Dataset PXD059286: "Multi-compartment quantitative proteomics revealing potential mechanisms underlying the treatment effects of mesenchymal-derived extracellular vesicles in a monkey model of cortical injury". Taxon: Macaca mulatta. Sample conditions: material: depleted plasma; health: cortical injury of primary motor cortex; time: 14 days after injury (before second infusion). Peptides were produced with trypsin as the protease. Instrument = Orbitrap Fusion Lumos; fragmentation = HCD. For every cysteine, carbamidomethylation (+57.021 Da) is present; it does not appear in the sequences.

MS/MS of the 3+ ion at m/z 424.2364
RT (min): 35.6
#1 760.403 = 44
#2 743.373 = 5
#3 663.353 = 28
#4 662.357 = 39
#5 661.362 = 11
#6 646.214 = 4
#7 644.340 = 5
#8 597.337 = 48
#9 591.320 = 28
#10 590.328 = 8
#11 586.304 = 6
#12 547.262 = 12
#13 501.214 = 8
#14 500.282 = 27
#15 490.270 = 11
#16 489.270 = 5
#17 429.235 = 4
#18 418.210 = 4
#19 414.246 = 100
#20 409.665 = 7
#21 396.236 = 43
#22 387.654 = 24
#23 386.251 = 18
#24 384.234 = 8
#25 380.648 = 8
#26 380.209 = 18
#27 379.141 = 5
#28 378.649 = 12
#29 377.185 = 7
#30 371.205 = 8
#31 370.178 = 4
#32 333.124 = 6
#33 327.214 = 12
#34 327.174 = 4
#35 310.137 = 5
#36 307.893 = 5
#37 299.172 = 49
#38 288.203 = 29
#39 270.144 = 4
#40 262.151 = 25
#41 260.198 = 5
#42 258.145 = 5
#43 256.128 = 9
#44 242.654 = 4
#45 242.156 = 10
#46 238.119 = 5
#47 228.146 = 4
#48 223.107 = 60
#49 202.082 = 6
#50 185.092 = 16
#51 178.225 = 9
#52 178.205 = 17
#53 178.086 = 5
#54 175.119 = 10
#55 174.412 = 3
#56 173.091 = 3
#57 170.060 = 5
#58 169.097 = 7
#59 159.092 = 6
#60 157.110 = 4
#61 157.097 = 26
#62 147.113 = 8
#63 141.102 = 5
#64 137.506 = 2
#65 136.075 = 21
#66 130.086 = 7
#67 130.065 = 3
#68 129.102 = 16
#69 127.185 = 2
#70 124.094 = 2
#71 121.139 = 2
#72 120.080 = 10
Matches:
- RAVSPPASNMLK, 99%
Calculated monoisotopic mass: 1269.6863 Da
Error: +0.8 ppm
Explained intensity: 40%
Bonds covered: 7 of 11
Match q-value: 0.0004
Explained peaks:
414.246 b4
760.403 y7
396.236 b4-H2O
662.357 b7-NH3
591.320 b6-NH3
663.353 y6
386.251 a4
129.102 y1-H2O
327.214 b3
256.128 internal-PAS
147.113 y1
501.214 internal-PASNM
130.086 y1-NH3
333.124 internal-SNM
260.198 y2
258.145 internal-AVS
238.119 internal-PAS-H2O
743.373 y7-NH3
429.235 y8++
228.146 b2